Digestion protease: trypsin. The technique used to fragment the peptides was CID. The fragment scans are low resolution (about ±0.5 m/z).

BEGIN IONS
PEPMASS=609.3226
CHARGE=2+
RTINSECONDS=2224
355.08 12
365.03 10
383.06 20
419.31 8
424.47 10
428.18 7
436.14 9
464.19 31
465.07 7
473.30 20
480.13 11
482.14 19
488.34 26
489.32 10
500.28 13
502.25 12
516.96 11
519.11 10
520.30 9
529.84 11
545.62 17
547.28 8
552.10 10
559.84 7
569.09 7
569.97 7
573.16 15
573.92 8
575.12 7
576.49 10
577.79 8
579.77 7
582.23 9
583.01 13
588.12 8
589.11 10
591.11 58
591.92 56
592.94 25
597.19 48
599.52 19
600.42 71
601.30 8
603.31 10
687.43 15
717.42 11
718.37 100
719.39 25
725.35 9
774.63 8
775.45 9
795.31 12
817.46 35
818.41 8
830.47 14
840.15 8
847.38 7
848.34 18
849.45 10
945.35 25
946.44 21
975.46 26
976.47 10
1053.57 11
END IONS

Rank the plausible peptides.
ELGTVDTNQLK
Estimated confidence: high, 99%
Also possible: none

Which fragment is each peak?
mz,ion
502.25,y_4
603.31,y_5
718.37,y_6
817.46,y_7
975.46,y_9
488.34,y_9++
500.28,b_5
830.47,b_8
1053.57,b_10-H2O
600.42,precursor-H2O++
719.39,y_6 M+1
818.41,y_7 M+1
976.47,y_9 M+1